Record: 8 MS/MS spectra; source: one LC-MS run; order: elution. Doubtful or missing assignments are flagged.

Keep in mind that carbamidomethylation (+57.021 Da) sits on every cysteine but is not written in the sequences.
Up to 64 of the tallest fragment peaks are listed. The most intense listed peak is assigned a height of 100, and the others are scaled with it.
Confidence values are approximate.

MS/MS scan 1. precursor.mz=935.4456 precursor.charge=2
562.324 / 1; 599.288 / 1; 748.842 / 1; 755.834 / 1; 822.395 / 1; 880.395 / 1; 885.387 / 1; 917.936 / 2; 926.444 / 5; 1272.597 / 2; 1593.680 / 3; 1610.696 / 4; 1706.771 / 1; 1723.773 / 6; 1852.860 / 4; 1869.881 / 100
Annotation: b5 (599.29), b8 (880.40), b14 (1610.70), b15 (1723.77), b14-NH3 (1593.68), b15-NH3 (1706.77), precursor-H2O++ (926.44), precursor (1869.88)
Best match: LNFSHGSHEYHAETIK
Est. probability: 0.90
Could also be: none in contention
Theoretical neutral mass: 1868.8806 Da | Precursor mass error: -2.1 ppm

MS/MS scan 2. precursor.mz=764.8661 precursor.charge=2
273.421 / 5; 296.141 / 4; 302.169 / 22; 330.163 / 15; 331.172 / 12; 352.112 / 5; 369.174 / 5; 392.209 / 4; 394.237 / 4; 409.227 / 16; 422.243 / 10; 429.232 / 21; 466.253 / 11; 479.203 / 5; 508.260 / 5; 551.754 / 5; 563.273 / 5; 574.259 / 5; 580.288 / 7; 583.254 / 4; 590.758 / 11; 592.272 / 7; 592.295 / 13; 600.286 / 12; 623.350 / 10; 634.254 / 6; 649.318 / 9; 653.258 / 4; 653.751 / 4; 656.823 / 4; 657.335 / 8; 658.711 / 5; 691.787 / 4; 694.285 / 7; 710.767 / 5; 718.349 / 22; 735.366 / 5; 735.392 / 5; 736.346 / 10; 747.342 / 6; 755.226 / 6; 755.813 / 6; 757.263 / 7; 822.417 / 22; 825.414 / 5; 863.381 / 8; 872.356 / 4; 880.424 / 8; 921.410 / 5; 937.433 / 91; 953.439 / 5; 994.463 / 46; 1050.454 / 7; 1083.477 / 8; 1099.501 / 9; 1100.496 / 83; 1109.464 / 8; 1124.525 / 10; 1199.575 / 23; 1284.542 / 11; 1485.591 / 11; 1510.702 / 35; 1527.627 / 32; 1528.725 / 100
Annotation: y3 (409.23), y4 (466.25), y5 (580.29), y7 (880.42), y8 (937.43), y9 (1100.50), y10 (1199.58), y10++ (600.29), y11++ (656.82), b3 (330.16), b4 (429.23), b5 (592.30), b6 (649.32), y3-NH3 (392.21), y5-NH3 (563.27), y7-NH3 (863.38), y9-NH3 (1083.48), a3 (302.17), precursor (1528.73)
Best match: TDIVYGNWNGPHR
Est. probability: 0.99
Could also be: none in contention
Theoretical neutral mass: 1527.7219 Da | Precursor mass error: -2.8 ppm

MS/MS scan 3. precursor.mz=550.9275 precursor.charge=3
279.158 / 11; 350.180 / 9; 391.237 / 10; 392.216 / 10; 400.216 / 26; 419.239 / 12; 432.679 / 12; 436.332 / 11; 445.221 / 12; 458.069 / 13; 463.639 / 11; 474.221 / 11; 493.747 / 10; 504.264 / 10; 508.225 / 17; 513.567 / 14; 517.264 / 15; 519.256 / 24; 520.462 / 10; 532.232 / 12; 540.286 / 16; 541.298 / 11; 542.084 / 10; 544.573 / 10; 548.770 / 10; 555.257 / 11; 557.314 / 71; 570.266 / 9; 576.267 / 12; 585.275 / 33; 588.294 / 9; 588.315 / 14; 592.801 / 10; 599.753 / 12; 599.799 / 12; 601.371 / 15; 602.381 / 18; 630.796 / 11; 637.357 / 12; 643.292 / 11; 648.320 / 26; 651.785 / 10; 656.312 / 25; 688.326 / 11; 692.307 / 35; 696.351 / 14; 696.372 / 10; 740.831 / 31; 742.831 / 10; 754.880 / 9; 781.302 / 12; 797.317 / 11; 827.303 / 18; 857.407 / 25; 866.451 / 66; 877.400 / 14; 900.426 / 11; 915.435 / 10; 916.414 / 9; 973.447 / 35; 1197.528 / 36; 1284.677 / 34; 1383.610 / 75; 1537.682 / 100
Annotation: y4 (557.31), y4++ (279.16), y8++ (519.26), y9 (1197.53), y10 (1383.61), y10++ (692.31), y11++ (740.83), y12 (1537.68), y4-NH3 (540.29), y7-NH3 (857.41)
Best match: IGPWCYTTDPERR
Est. probability: 0.95
Could also be: none in contention
Theoretical neutral mass: 1649.7620 Da | Precursor mass error: -0.8 ppm

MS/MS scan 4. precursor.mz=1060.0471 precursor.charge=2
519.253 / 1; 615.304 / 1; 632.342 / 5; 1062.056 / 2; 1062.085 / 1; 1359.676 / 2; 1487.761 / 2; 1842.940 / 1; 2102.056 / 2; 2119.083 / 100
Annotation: y13 (1359.68), y14 (1487.76), y17 (1842.94), b4 (519.25), b5 (632.34), b5-NH3 (615.30), precursor (2119.08)
Best match: YIQNIKPSGGTNINEALMR
Est. probability: 0.60
Could also be: none in contention

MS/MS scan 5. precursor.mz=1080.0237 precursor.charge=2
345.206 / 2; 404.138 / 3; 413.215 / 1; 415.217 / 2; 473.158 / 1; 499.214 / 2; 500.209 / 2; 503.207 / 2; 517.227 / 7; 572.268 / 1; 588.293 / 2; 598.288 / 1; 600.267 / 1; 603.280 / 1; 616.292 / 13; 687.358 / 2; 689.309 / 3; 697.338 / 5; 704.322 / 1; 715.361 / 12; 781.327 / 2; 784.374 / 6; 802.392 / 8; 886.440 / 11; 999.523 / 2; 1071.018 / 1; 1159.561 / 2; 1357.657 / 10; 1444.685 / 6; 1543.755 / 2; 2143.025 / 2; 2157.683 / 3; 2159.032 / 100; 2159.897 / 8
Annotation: y8 (886.44), y9 (999.52), y10 (1159.56), y12 (1357.66), y13 (1444.69), y14 (1543.76), b4 (404.14), b5 (517.23), b6 (616.29), b7 (715.36), b8 (802.39), b5-H2O (499.21), b6-H2O (598.29), b8-H2O (784.37), a6 (588.29), precursor-H2O++ (1071.02), precursor (2159.03), internal-SDIV (415.22)
Best match: SNSDIVVSPTCIPVCGQPTK
Est. probability: 0.90
Could also be: none in contention
Theoretical neutral mass: 2158.0398 Da | Precursor mass error: -3.2 ppm

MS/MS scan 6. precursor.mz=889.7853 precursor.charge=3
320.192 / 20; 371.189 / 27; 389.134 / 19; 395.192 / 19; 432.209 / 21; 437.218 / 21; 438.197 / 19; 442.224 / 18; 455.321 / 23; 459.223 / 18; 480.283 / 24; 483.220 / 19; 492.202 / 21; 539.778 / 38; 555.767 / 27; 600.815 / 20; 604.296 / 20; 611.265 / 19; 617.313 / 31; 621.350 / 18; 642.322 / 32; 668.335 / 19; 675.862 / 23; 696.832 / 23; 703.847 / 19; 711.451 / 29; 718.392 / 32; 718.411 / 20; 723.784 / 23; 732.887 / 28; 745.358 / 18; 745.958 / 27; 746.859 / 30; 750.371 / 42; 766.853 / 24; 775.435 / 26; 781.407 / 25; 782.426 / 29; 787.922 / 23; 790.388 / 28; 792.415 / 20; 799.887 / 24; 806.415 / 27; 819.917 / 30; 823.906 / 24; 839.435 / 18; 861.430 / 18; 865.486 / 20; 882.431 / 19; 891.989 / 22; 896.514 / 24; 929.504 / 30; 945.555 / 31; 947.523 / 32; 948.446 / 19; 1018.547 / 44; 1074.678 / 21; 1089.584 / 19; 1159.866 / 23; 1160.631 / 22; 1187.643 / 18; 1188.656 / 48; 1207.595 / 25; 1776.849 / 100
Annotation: y6 (718.41), y7 (775.44), y9 (947.52), y10 (1018.55), y11 (1089.58), y12 (1160.63), b10++ (539.78), b11 (1207.60), b11++ (604.30), b13++ (668.34), b14++ (703.85), y9-H2O (929.50), b15-H2O++ (745.36)
Best match: VVHQATLDVDEAGATAAAATGIEISTR
Est. probability: 0.90
Could also be: none in contention
Theoretical neutral mass: 2666.3511 Da | Precursor mass error: -6.4 ppm

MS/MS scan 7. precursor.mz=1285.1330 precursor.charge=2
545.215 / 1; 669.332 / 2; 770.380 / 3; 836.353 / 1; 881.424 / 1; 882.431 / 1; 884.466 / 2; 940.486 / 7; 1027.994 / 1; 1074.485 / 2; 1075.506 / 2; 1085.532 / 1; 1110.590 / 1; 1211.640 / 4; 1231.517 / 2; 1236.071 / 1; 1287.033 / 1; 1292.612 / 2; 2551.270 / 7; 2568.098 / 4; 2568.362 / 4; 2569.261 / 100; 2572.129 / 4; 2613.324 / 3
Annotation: y5 (669.33), y6 (770.38), y8 (940.49), y10 (1110.59), y11 (1211.64), b11 (1074.49), precursor (2569.26)
Best match: ATLDVDETGATAAAATGIGITLM(ox)SFR
Est. probability: 0.60
Could also be: none in contention

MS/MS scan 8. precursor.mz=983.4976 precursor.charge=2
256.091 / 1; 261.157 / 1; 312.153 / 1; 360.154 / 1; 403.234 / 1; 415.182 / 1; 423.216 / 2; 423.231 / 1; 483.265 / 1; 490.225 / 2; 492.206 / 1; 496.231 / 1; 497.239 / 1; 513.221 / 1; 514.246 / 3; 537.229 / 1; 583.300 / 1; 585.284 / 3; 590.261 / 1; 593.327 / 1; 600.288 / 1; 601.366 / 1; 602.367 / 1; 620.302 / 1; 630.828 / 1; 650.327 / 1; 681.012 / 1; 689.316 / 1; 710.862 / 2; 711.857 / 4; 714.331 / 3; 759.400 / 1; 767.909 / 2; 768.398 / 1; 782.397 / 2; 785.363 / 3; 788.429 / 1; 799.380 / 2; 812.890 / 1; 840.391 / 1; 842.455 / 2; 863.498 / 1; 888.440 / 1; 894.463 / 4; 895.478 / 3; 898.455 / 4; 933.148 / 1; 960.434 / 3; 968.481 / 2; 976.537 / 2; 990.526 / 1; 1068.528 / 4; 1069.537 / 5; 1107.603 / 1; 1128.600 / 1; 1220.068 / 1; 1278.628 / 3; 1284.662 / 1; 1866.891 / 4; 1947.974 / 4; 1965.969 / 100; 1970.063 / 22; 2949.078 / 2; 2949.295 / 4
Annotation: y3 (423.23), y5 (593.33), y8 (894.46), y10 (1068.53), y18 (1866.89), b5 (514.25), b6 (585.28), b7 (714.33), b8 (785.36), b9 (898.46), y15-H2O++ (782.40), b5-H2O (496.23), precursor (1965.97)
Best match: VPSTEAEALSSGLMGLFEK
Est. probability: 0.90
Could also be: none in contention
Theoretical neutral mass: 1964.9765 Da | Precursor mass error: +2.1 ppm

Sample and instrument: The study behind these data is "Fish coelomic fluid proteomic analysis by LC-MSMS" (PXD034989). Whole fluids stacked on NuPAGE gel and in-gel trypsin digested; HPLC fractions digested in solution. nanoLC on Aurora C18 column with 120 min (fluids) or 40 min (fractions) gradient, timsTOF Pro PASEF DDA. Digestion enzyme: trypsin. The peptides were measured on timsTOF Pro.